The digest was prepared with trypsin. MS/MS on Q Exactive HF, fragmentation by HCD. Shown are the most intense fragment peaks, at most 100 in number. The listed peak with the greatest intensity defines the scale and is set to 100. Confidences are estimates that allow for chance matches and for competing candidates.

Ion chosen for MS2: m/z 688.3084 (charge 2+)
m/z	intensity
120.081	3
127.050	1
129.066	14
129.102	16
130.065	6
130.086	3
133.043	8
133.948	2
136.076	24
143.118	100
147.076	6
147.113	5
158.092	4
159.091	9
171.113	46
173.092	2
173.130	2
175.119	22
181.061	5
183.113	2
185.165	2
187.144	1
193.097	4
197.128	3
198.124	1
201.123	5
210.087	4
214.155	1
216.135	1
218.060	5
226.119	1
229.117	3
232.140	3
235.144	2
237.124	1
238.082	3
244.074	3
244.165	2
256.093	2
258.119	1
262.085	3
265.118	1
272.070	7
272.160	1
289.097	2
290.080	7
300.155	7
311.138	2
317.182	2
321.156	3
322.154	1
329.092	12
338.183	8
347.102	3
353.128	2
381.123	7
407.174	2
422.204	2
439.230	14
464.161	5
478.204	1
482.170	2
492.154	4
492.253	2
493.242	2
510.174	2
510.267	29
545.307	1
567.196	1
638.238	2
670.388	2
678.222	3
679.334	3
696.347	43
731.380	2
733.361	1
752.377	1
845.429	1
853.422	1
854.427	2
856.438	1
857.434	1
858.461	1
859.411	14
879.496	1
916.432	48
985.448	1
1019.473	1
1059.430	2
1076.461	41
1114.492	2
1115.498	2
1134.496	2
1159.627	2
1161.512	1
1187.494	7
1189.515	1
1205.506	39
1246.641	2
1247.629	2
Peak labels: 175.119 y_1 +R | 338.183 y_2 +Y | 439.230 y_3 +T | 510.267 y_4 +A | 696.347 y_5 +W | 859.411 y_6 +Y | 916.432 y_7 +G | 1076.461 y_8 +C(cam) | 1205.506 y_9 +E | 171.113 b_2 +AV | 300.155 b_3 +E | 158.092 y_1-NH3 | 321.156 y_2-NH3 | 422.204 y_3-NH3 | 492.253 y_4-H2O | 493.242 y_4-NH3 | 1059.430 y_8-NH3 | 1187.494 y_9-H2O | 143.118 a_2 | 272.160 a_3 | 173.092 int AT | 201.123 int VE-CO | 218.060 int C(cam)G | 229.117 int VE | 237.124 int TY-CO | 262.085 int EC(cam)-CO | 265.118 int TY | 272.070 int EC(cam)-H2O | 290.080 int EC(cam) | 329.092 int EC(cam)G-H2O | 347.102 int EC(cam)G | 381.123 int C(cam)GY | 407.174 int GYW | 133.043 C(cam) immonium | 136.076 Y immonium | 159.091 W immonium
Putative peptide: AVEC(cam)GYWATYR
Est. probability: 99%
Molecular formula: C62H86N16O18S
Calculated mass: 1374.6027 Da
Error: -0.3 ppm
Matched intensity: 77%
Cleavages seen: 9 of 10